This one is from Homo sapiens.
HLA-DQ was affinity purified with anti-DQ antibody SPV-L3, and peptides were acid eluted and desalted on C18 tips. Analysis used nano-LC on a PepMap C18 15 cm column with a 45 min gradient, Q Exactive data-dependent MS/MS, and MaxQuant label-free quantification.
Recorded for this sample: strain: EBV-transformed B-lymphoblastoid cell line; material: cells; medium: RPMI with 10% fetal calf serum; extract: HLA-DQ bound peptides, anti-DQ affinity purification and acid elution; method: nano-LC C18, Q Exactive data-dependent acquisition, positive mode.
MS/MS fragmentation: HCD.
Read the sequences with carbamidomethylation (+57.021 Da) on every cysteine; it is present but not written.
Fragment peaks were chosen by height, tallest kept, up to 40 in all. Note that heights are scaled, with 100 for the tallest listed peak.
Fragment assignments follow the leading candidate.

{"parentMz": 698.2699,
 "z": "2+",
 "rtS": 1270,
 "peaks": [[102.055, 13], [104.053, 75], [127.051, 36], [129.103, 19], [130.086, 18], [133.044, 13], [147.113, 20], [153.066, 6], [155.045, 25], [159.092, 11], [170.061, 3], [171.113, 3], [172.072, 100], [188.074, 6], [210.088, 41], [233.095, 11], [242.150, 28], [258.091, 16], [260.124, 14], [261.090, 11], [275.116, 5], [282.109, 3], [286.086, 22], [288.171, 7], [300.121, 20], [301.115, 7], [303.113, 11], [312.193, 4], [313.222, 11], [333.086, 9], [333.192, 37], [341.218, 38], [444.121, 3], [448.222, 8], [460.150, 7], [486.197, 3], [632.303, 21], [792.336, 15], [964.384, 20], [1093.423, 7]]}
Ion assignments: 172.072 is b2; 104.053 is imm M; 333.192 is y2; 155.045 is b2-NH3; 286.086 is b3-NH3; 632.303 is y5; 147.113 is y1; 300.121 is int PSD; 964.384 is y8; 129.103 is y1-H2O; 130.086 is y1-NH3; 258.091 is int CP; 792.336 is y6; 102.055 is imm E; 133.044 is imm C(cam); 303.113 is b3; 233.095 is int ME-CO; 261.090 is int ME; 159.092 is imm W; 333.086 is int GDC; 448.222 is y3; 1093.423 is y9; 460.150 is int DCPS; 275.116 is a3; 282.109 is int PSD-H2O; 486.197 is int PSDW
Peptide candidates: {"GNMEGDCPSDWK": "99%"}
PTMs: only the fixed ones
Calculated mass: 1394.5231 Da
Share of listed intensity explained: 72%
Protein match: Transferrin receptor protein 1 (TFRC, P02786)
Protein positions: 347-358
Neutral mass: 1394.525 Da